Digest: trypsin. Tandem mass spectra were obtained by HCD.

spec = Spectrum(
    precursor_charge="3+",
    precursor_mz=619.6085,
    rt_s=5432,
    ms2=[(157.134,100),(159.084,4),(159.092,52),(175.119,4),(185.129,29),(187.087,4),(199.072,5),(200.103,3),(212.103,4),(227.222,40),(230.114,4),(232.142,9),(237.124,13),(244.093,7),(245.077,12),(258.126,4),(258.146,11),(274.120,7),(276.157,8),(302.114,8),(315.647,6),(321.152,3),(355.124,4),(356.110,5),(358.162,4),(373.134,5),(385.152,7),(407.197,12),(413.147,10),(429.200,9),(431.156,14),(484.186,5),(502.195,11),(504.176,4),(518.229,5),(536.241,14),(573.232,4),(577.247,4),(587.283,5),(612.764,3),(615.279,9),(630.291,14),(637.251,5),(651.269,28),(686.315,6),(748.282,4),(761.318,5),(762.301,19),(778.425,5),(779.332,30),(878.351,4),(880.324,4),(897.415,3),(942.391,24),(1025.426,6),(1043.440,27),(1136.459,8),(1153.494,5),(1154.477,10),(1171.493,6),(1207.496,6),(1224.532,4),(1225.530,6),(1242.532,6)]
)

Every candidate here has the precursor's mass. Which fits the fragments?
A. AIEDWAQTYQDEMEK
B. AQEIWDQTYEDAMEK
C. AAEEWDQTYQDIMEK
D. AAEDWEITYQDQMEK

Best fit: A
Ion types: b and y; matched: 13 for A, 3 for B, 2 for C and 3 for D.

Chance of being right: 0.99
Peak labels:
- 157.134: a_2
- 159.092: imm(W)
- 185.129: b_2
- 200.103: AQ internal
- 212.103: QT-H2O internal
- 230.114: QT internal
- 244.093: QD internal
- 245.077: ED internal
- 258.126: WA internal
- 258.146: y_2-H2O
- 274.120: DW-CO internal
- 276.157: y_2
- 302.114: DW internal
- 355.124: QDE-H2O internal
- 358.162: IED internal
- 373.134: QDE internal
- 407.197: y_3
- 413.147: EDW-H2O internal
- 429.200: b_4
- 431.156: EDW internal
- 502.195: EDWA internal
- 504.176: QDEM internal
- 518.229: y_4-H2O
- 536.241: y_4
- 577.247: y_9-H2O²⁺
- 587.283: a_5
- 612.764: y_10-H2O²⁺
- 615.279: b_5
- 651.269: y_5
- 686.315: b_6
- 761.318: y_6-H2O
- 762.301: y_6-NH3
- 779.332: y_6
- 897.415: b_8-H2O
- 942.391: y_7
- 1025.426: y_8-H2O
- 1043.440: y_8
- 1153.494: y_9-H2O
- 1154.477: y_9-NH3
- 1171.493: y_9
- 1224.532: y_10-H2O
- 1242.532: y_10